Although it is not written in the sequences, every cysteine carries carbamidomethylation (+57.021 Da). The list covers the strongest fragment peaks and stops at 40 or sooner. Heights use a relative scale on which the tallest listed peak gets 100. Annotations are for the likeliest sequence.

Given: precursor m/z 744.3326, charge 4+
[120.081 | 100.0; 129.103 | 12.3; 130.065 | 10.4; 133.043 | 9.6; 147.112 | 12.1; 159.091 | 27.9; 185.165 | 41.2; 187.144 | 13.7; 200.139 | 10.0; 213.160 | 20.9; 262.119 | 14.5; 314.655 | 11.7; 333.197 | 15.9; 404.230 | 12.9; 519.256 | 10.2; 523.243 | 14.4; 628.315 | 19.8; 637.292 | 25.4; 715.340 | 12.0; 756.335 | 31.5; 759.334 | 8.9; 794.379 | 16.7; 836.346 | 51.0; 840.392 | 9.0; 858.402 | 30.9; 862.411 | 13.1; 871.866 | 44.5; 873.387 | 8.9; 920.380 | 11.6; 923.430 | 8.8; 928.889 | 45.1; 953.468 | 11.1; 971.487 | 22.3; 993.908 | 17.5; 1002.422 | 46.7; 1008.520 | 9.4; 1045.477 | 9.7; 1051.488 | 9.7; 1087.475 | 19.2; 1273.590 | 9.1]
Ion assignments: 147.11 y1 +K | 333.20 y2 +W | 404.23 y3 +A | 519.26 y4 +D | 794.38 y6 +FQ | 923.43 y7 +E | 1051.49 y8 +Q | 756.34 y12(2+) | 836.35 y13(2+) +C | 871.87 y14(2+) +A | 928.89 y15(2+) +N | 1002.42 y16(2+) +F | 1087.48 y18(2+) +GL | 213.16 b2 +IV | 858.40 b8 | 971.49 b9 +L | 129.10 y1-H2O | 920.38 y15-NH3(2+) | 993.91 y16-NH3(2+) | 840.39 b8-H2O | 953.47 b9-H2O | 185.17 a2 | 262.12 int FN | 120.08 Imm-F | 133.04 Imm-C(cam) | 159.09 Imm-W
Ranked matches:
* IVGDWTEGLFNACGCDKQEFQDAWK	99%
PTMs: only the fixed ones; Explained intensity: 79%; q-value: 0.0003; From protein: NADPH oxidase 2 (Cybb, A0A9K3Y6N7); Organism: Rattus norvegicus; Order not fixed by the main ion series: I1-V2, G3-E7, G14-K17, F20-Q21

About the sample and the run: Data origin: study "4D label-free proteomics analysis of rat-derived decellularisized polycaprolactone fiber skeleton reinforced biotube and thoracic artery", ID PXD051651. organism=Rattus norvegicus. Peptides were produced with trypsin as the protease. Instrument: Orbitrap Fusion, HCD.